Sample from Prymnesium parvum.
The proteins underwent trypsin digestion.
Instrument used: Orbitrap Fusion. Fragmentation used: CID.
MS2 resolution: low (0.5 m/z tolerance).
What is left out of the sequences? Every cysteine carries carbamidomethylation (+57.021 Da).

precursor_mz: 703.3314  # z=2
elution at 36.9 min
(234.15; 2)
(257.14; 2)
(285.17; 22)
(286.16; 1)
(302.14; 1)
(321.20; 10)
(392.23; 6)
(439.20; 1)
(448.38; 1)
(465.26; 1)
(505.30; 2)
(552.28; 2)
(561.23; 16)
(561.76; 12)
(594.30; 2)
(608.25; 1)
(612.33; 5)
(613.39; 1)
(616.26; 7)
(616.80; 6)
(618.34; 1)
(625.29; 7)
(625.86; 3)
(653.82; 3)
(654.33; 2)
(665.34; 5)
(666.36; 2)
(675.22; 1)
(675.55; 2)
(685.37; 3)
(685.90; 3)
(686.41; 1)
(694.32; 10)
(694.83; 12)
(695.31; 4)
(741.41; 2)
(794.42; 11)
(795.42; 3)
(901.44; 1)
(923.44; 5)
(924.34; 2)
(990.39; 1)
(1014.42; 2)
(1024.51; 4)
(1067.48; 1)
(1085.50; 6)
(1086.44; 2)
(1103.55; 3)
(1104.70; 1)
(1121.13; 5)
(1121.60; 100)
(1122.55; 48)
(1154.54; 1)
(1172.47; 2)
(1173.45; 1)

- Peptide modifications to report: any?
  No, nothing to report.

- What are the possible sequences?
  VGQPTEECLASSK - 99%

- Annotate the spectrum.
  y(2) (234.15), a(3) (257.14), b(3) (285.17), y(3) (321.20), y(4) (392.23), y(5) (505.30), y(10)++ (561.23), b(6) (612.33), b(6) 13C (613.39), y(11)-H2O++ (616.26), y(11)++ (625.29), y(12)++ (653.82), y(6) (665.34), y(6) 13C (666.36), prec-H2O++ (694.32), y(7) (794.42), y(7) 13C (795.42), y(8) (923.44), y(8) 13C (924.34), y(9) (1024.51), b(10) (1085.50), b(10) 13C (1086.44), y(10)-H2O (1103.55), y(10)-H2O 13C (1104.70), y(10) (1121.60), y(10) 13C (1122.55)

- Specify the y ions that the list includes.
  y2, y3, y4, y5, y6, y7, y8, y9, y10, y11 and y12.

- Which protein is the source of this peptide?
  Beta-mannosidase (AB1Y20_017485, A0AB34JNK7), residues 182 to 194.

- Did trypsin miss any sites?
  Zero.

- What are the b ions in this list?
  b3, b6 and b10.